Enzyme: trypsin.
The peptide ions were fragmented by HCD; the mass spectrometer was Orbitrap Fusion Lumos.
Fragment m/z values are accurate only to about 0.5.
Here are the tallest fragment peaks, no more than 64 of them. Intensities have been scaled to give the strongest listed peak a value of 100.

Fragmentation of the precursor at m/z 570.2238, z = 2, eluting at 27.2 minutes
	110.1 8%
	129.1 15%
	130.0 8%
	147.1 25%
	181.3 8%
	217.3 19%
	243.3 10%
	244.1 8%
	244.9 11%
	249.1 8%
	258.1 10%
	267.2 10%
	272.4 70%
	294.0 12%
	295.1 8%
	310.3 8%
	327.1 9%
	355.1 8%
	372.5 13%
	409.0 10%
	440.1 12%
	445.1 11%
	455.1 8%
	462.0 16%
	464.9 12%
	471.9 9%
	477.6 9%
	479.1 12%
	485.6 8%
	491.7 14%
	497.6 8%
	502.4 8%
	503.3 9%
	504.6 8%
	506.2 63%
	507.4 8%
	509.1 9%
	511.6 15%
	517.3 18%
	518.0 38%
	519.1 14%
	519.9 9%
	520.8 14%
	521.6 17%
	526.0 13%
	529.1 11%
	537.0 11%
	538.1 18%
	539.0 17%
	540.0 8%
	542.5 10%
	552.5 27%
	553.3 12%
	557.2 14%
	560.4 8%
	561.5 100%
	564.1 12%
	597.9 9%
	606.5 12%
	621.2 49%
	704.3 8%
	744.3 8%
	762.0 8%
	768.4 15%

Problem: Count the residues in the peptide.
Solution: It contains 10 residues.

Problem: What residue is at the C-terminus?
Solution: Lysine, i.e. K.

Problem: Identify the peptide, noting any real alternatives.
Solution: ADGQM[Oxidation]PDDM[Oxidation]K (secure)

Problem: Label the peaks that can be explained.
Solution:
m/z 129.1: y(1)-H2O+
m/z 147.1: y(1)+
m/z 294.0: y(2)+
m/z 355.1: b(4)-NH3+
m/z 409.0: y(3)+
m/z 506.2: y(4)-H2O+
m/z 507.4: y(4)-H2O+ isotope
m/z 561.5: prec-H2O++
m/z 621.2: y(5)+
m/z 768.4: y(6)+